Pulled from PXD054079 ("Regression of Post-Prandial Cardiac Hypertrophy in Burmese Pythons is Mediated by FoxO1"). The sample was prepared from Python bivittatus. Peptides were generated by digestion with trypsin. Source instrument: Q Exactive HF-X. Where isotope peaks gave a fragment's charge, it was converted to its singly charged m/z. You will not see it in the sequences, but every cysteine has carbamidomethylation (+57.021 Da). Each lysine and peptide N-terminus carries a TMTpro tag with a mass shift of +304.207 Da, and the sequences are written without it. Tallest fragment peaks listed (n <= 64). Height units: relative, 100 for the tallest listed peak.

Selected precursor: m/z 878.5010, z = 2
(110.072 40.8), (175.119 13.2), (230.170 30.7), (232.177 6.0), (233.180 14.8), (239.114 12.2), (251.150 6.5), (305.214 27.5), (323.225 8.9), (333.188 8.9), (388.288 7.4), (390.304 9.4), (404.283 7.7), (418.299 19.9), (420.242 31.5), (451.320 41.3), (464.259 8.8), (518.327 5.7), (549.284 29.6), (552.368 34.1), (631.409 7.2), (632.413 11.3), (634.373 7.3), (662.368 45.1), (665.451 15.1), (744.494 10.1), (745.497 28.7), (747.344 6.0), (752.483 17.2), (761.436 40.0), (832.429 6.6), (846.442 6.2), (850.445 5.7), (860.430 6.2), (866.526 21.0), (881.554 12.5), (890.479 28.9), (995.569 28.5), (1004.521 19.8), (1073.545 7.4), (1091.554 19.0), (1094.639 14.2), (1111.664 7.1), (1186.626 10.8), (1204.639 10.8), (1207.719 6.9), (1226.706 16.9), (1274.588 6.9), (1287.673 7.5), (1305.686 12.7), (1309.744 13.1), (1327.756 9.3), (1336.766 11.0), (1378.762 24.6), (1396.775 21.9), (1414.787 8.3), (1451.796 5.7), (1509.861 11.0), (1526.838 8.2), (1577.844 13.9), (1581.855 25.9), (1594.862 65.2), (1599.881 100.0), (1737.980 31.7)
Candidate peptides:
1. DELVENSLTK (prob. 0.99)
Modifications: only the fixed ones | Elemental formula: C64[13C]14H132N14[15N]4O26 | Calculated mass: 1754.9911 Da | Error: -2.1 ppm | Matched intensity: 42% | Bond coverage: 9 of 9 | Source protein: Arf-GAP with coiled-coil, ANK repeat and PH domain-containing protein (ACAP2, A0A9F5IRJ6) | Residues: 29-38 | Taxon: Python bivittatus
Annotated peaks: 305.21 tag ion, 420.24 b1, 451.32 y1, 549.28 b2, 552.37 y2, 634.37 a3, 662.37 b3, 665.45 y3, 752.48 y4, 761.44 b4, 866.53 y5, 890.48 b5, 995.57 y6, 1004.52 b6, 1073.55 b7-H2O, 1091.55 b7, 1094.64 y7, 1186.63 b8-H2O, 1204.64 b8, 1207.72 y8, 1287.67 b9-H2O, 1305.69 b9, 1336.77 y9